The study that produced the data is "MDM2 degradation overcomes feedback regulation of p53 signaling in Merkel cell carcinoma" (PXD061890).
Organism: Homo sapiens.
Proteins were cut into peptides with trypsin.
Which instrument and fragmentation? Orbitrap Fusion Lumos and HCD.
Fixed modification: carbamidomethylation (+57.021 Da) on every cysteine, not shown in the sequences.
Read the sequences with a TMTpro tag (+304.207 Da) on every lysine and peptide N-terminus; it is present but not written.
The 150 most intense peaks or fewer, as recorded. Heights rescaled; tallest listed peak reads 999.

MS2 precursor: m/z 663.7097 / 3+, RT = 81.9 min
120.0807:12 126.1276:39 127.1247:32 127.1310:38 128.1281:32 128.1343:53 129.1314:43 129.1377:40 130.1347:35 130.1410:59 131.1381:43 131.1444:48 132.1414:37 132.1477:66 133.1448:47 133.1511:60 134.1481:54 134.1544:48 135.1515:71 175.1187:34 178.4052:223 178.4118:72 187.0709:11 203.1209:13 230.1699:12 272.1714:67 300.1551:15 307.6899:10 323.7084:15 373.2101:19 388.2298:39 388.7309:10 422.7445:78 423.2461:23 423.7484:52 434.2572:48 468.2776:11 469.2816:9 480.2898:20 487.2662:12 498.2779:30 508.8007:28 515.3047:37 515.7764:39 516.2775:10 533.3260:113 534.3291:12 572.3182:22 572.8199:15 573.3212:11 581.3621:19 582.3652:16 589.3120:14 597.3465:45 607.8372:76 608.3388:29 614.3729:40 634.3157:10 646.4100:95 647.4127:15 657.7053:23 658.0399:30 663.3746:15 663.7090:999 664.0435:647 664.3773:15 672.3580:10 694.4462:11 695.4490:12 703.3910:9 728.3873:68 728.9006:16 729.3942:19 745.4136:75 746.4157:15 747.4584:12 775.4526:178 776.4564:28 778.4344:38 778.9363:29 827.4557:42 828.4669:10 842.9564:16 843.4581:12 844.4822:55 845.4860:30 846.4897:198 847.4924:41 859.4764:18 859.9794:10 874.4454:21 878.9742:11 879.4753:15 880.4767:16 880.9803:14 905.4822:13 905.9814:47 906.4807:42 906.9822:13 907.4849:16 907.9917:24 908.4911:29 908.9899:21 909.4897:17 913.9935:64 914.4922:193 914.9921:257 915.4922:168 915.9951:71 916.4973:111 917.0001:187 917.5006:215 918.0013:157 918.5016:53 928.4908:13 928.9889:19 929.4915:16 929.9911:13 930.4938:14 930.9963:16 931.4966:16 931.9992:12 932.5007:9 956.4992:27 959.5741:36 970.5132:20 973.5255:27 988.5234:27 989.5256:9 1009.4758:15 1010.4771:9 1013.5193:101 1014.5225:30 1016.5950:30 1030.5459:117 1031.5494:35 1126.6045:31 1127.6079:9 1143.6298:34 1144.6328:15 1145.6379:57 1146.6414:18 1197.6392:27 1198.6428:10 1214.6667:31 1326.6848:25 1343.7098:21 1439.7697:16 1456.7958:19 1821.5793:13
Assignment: EVLEALGEVMVSRPR
How sure: 99%
Chemical formula: C80[13C]7H150N22[15N]2O26S
Precursor mass error: +1.2 ppm
Backbone bonds with an ion: 13 of 14
Species: Homo sapiens
Neutral mass: 1988.107 Da
Order taken from the database: S12-R13
Explained peaks: tag reporter = 126.1276; tag reporter = 127.1247; tag reporter = 127.1310; tag reporter = 128.1281; tag reporter = 128.1343; tag reporter = 129.1314; tag reporter = 129.1377; tag reporter = 130.1347; tag reporter = 130.1410; tag reporter = 131.1381; tag reporter = 131.1444; tag reporter = 132.1414; tag reporter = 132.1477; tag reporter = 133.1448; tag reporter = 133.1511; tag reporter = 134.1481; tag reporter = 134.1544; tag reporter = 135.1515; y1 = 175.1187; internal GE = 187.0709; y2 = 272.1714; internal LGE = 300.1551; y5++ = 307.6899; y6++ = 373.2101; y7++ = 422.7445; y7++ iso1 = 423.2461; b1 = 434.2572; y8++ = 487.2662; y4-NH3 = 498.2779; y4 = 515.3047; y9++ = 515.7764; y9++ iso1 = 516.2775; b2 = 533.3260; b2 iso1 = 534.3291; y10++ = 572.3182; y10++ iso1 = 572.8199; y10++ iso2 = 573.3212; y5-NH3 = 597.3465; y11++ = 607.8372; y11++ iso1 = 608.3388; y5 = 614.3729; b3 = 646.4100; b3 iso1 = 647.4127; p-H2O+++ = 657.7053; p-H2O+++ iso1 = 658.0399; p+++ = 663.7090; p+++ iso1 = 664.0435; p+++ iso2 = 664.3773; y12++ = 672.3580; y6-NH3 = 728.3873; y13++ = 728.9006; y6-NH3 iso1 = 729.3942; y6 = 745.4136; y6 iso1 = 746.4157; a4 = 747.4584; b4 = 775.4526; b4 iso1 = 776.4564; y14++ = 778.4344; y14++ iso1 = 778.9363; y7-NH3 = 827.4557; y7 = 844.4822; y7 iso1 = 845.4860; b5 = 846.4897; b5 iso1 = 847.4924; b13++ = 859.4764; b13++ iso1 = 859.9794; y8-NH3 = 956.4992; b6 = 959.5741; y8 = 973.5255; y9-NH3 = 1013.5193; y9-NH3 iso1 = 1014.5225; b7 = 1016.5950; y9 = 1030.5459; y9 iso1 = 1031.5494; y10-NH3 = 1126.6045; y10-NH3 iso1 = 1127.6079; y10 = 1143.6298; y10 iso1 = 1144.6328; b8 = 1145.6379; b8 iso1 = 1146.6414; y11-NH3 = 1197.6392; y11-NH3 iso1 = 1198.6428; y11 = 1214.6667; y12-NH3 = 1326.6848; y12 = 1343.7098; y13-NH3 = 1439.7697; y13 = 1456.7958